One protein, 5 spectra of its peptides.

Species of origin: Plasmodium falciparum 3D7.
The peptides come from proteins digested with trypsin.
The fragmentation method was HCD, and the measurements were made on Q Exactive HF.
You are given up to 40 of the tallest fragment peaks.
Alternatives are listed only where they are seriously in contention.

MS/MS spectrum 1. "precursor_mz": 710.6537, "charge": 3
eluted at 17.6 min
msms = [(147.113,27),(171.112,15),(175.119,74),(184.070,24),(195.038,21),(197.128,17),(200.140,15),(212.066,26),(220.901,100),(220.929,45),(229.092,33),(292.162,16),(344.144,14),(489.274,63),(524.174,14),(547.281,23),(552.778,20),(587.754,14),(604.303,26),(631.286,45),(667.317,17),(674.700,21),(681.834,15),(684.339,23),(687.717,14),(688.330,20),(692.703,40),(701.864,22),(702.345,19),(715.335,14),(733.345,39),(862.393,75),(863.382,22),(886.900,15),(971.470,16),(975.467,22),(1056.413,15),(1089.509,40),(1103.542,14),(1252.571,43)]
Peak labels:
y1	175.119
b2-NH3	212.066
b2	229.092
internal-YK	292.162
y4	489.274
y5	604.303
y11-H2O^2	681.834
y6-H2O	715.335
y6	733.345
y7	862.393
y14^2	886.900
y8	975.467
y9	1089.509
y10	1252.571
Likeliest peptide: NNENDYKYNIEEDGKER
Assignment confidence: 99%

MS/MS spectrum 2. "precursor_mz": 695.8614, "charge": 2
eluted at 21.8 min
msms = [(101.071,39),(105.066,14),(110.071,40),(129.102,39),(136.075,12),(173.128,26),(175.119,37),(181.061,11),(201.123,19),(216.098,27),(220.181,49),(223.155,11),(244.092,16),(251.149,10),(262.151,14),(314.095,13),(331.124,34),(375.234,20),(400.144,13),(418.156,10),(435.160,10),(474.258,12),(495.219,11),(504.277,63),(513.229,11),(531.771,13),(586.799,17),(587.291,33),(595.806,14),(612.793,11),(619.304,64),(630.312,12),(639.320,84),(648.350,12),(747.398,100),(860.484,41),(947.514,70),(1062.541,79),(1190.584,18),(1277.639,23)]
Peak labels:
immonium Q	101.071
a2	173.128
y1	175.119
b2	201.123
internal-SQ	216.098
internal-QD	244.092
y2	262.151
internal-SQD	331.124
y3	375.234
internal-SQDS	418.156
y8^2	474.258
y4	504.277
b5-H2O	513.229
y9^2	531.771
y10-H2O^2	586.799
y10-NH3^2	587.291
y10^2	595.806
y5	619.304
y11-H2O^2	630.312
y11^2	639.320
y6	747.398
y7	860.484
y8	947.514
y9	1062.541
y11	1277.639
Likeliest peptide: ISQDSIKDELSR
Assignment confidence: 99%

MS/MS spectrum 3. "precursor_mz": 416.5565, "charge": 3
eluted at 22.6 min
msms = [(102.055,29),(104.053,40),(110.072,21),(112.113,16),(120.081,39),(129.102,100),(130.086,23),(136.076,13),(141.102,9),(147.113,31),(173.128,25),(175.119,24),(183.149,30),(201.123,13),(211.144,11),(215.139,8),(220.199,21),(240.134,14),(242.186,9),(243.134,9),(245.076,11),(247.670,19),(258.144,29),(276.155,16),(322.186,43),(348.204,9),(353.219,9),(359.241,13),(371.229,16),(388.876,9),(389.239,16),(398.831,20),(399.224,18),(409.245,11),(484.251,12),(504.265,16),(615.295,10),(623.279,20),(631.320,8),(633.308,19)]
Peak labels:
immonium E	102.055
immonium M	104.053
y1-H2O	129.102
y1-NH3	130.086
y1	147.113
b2	242.186
y2-H2O	258.144
y2	276.155
b3-H2O	353.219
b3	371.229
y3	389.239
y4	504.265
y5-H2O	615.295
y5	633.308
Likeliest peptide: IKEIMEDLEK
Assignment confidence: 99%

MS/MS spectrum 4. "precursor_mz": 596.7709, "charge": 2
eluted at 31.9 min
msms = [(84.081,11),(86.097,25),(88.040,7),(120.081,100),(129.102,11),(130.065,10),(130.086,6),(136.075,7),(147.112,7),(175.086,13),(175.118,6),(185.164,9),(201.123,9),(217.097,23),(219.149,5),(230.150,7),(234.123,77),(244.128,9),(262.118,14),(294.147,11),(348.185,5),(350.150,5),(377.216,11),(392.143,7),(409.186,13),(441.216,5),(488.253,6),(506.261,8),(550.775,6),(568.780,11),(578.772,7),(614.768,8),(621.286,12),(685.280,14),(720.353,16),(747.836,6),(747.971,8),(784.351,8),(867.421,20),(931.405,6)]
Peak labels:
immonium K-NH3	84.081
immonium D	88.040
immonium F	120.081
y1-H2O	129.102
y1-NH3	130.086
y1	147.112
y2-CH4SO	230.150
a2	234.123
b2	262.118
y2	294.147
y3-CH4SO	377.216
internal-DEF	392.143
b3	409.186
y3	441.216
y4-CH4SO	506.261
y5-CH4SO	621.286
y5	685.280
y6-CH4SO	720.353
y6	784.351
y7-CH4SO	867.421
Likeliest peptide: NFFVDEFM(ox)K
Assignment confidence: 99%

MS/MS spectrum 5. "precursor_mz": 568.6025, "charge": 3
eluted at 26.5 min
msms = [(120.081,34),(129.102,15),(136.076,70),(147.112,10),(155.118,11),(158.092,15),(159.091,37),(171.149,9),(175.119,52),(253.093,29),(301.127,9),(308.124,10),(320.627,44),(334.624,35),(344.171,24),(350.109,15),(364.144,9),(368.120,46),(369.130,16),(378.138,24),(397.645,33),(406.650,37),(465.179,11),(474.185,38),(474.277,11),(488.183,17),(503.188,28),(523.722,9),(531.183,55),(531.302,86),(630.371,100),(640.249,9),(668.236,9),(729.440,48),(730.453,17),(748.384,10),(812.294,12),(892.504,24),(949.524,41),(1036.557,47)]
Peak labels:
immonium Y	136.076
y1-NH3	158.092
immonium W	159.091
y1	175.119
b2	253.093
internal-YH	301.127
internal-SGY	308.124
b5^2	334.624
y2-NH3	344.171
b3-H2O	350.109
b3	368.120
b6^2	378.138
b7-H2O^2	397.645
b7^2	406.650
y3	474.277
b8^2	488.183
a4	503.188
b4	531.183
y4	531.302
y5	630.371
a5	640.249
b5	668.236
y6	729.440
b7	812.294
y7	892.504
y8	949.524
y9	1036.557
Likeliest peptide: HDDYHSGYVVGLWR
Assignment confidence: 99%

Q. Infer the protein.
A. Exported protein 3 (PF3D7_1024800, Q8IJF6).

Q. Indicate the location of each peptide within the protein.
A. ISQDSIKDELSR (368-379), NNENDYKYNIEEDGKER (380-396), HDDYHSGYVVGLWR (629-642), NFFVDEFMK (811-819), IKEIMEDLEK (835-844).

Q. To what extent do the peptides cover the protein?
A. 62 of 1464 residues, which is 4%.